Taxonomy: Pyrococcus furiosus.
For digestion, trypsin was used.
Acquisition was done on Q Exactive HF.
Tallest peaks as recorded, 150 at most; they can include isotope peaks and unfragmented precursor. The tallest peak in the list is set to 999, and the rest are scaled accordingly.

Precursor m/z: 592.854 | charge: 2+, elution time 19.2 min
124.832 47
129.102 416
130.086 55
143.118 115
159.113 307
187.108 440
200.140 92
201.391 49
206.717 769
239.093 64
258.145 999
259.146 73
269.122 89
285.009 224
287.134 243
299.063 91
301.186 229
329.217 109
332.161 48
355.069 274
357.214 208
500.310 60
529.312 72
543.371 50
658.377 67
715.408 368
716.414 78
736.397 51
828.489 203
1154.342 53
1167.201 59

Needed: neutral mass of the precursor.
The m/z less the proton mass (1.00728), all multiplied by 2, is 1183.693 Da.

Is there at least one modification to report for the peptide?
No modifications to list.

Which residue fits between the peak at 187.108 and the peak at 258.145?
It works out to 71.037, which fits alanine (A) (residue mass 71.037).

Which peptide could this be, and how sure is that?
SVAVIGASAKPGK (confidence 0.99)

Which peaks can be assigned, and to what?
b3 (258.145) | b2 (187.108) | y1-H2O (129.102) | y8 (715.408) | a2 (159.113) | int GASA (287.134) | y3 (301.186) | b4 (357.214) | y9 (828.489) | a4 (329.217) | int AK (200.140) | y8 13C (716.414) | b3 13C (259.146) | y7 (658.377) | y5 (500.310) | y1-NH3 (130.086)

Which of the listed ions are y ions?
y3, y5, y7, y8 and y9.

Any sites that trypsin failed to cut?
There are none.

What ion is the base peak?
That's b3 at m/z 258.145, in other words the first 3 residues (SVA), charge 1+.